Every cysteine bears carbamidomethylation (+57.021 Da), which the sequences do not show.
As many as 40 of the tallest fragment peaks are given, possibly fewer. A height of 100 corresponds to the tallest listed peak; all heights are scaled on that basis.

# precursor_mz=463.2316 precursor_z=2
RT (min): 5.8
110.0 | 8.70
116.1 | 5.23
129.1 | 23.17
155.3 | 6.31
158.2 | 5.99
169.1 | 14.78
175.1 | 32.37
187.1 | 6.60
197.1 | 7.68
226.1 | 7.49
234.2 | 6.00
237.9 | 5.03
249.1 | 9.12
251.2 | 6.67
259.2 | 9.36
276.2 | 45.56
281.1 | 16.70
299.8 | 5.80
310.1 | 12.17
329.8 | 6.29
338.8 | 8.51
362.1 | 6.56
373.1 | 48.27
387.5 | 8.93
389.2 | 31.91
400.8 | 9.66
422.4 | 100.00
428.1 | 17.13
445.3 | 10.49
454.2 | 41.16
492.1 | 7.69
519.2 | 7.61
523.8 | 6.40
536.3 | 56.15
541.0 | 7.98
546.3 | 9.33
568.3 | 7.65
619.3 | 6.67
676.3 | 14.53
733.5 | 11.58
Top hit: QGGM[Oxidation]FLTR
P(correct): 99%
Modified residues: oxidation on M4; Chemical formula: C39H64N12O12S; Precursor mass error: -0.1 ppm; Bonds covered: 4 of 7; Observed mass: 924.449 Da
Ion assignments:
175.1  y1
276.2  y2
389.2  y3
536.3  y4
259.2  y2-NH3
169.1  b2-NH3
226.1  b3-NH3
373.1  b4-NH3
454.2  precursor-H2O++

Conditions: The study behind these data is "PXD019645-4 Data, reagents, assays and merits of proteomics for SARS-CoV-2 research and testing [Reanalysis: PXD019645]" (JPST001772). The proteins were cleaved with trypsin. The instrument was Orbitrap Fusion Lumos. Low-resolution MS/MS; allow 0.5 m/z on fragment masses.